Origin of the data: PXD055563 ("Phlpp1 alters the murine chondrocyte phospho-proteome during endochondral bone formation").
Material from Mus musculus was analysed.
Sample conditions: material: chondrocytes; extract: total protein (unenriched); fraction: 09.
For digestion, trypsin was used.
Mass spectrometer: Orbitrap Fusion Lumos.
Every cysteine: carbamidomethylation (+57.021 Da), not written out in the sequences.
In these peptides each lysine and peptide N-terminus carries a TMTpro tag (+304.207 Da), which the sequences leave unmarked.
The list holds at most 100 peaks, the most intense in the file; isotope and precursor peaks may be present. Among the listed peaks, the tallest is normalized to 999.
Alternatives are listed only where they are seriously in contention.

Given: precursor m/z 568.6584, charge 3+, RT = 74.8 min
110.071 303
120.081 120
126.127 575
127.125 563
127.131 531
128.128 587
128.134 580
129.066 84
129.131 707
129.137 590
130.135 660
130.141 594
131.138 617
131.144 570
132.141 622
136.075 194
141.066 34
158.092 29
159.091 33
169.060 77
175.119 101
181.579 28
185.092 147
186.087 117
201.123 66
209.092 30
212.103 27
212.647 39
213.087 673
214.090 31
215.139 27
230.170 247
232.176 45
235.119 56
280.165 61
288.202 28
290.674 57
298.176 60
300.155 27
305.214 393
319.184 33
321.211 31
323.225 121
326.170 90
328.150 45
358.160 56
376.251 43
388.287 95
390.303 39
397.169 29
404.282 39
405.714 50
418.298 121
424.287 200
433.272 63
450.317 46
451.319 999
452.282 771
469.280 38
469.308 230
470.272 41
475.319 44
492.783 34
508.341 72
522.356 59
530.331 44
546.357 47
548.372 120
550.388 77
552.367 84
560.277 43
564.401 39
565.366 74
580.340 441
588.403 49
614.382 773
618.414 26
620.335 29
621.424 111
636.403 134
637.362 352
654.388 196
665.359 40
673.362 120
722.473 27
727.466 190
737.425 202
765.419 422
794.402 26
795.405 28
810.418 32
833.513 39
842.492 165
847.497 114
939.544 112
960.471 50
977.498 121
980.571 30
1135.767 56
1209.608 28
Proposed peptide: FQGQPDIYK (99%)
Modifications: only the fixed ones; Precursor error: -0.3 ppm; Backbone bonds with an ion: 8 of 8; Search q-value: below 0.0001; Protein match: Paired amphipathic helix protein Sin3a (Sin3a, Q60520); Position in protein: 318-326; Residues whose order the peaks leave open: none
Matched peaks: 451.32 y1+; 614.38 y2+; 727.47 y3+; 842.49 y4+; 939.54 y5+; 470.27 y5++; 452.28 b1+; 580.34 b2+; 637.36 b3+; 765.42 b4+; 977.50 b6+; 620.34 b3-NH3+; 960.47 b6-NH3+; 424.29 a1+; 737.43 a4+; 158.09 int. QG-CO; 185.09 int. PD-CO; 186.09 int. QG; 213.09 int. PD; 326.17 int. PDI; 120.08 imm F; 136.08 imm Y; 305.21 intact tag; 126.13 reporter ion; 127.13 reporter ion; 127.13 reporter ion; 128.13 reporter ion; 128.13 reporter ion; 129.13 reporter ion; 129.14 reporter ion; 130.14 reporter ion; 130.14 reporter ion; 131.14 reporter ion; 131.14 reporter ion; 132.14 reporter ion; 214.09 int. PD 13C